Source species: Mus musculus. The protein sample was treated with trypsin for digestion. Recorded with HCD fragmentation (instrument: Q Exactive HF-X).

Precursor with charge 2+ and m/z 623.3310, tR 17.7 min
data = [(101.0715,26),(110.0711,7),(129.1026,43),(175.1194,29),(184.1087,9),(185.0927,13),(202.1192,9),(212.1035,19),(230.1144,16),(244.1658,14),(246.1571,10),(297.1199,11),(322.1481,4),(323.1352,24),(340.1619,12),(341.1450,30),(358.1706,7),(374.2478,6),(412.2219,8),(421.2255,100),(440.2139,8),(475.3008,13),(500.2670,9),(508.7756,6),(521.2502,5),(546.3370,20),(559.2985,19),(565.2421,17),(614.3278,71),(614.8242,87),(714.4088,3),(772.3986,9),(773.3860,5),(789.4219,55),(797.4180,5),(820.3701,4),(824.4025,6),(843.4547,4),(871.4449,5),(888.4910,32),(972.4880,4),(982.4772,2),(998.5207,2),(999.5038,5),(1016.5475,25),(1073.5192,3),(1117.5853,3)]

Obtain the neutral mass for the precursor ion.
Neutral mass: 1244.647 Da; formula: (m/z − 1.00728) × 2.

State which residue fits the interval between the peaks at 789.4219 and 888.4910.
Between the peaks lies a gap of 99.0691, matching valine (V), for which the residue mass is 99.0684.

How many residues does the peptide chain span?
It has 11 residues.

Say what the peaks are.
175.1194 y1 | 246.1571 y2 | 374.2478 y3 | 475.3008 y4 | 546.3370 y5 | 789.4219 y7 | 888.4910 y8 | 1016.5475 y9 | 508.7756 y9^2 | 1117.5853 y10 | 559.2985 y10^2 | 230.1144 b2 | 358.1706 b3 | 772.3986 y7-17 | 998.5207 y9-18 | 999.5038 y9-17 | 500.2670 y9-17^2 | 212.1035 b2-18 | 340.1619 b3-18 | 341.1450 b3-17 | 440.2139 b4-17 | 982.4772 b9-18 | 101.0715 a1 | 202.1192 a2 | 614.3278 prec-18^2 | 614.8242 prec-17^2

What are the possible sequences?
QTQVNEATKAR (prob. 99%)

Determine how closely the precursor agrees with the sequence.
The deviation from the calculated m/z of 623.3309 is +0.1 ppm.

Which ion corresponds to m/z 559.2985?
The signal at m/z 559.2985 corresponds to y10^2, namely the last 10 residues (TQVNEATKAR), charge 2+.

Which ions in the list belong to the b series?
b2 and b3.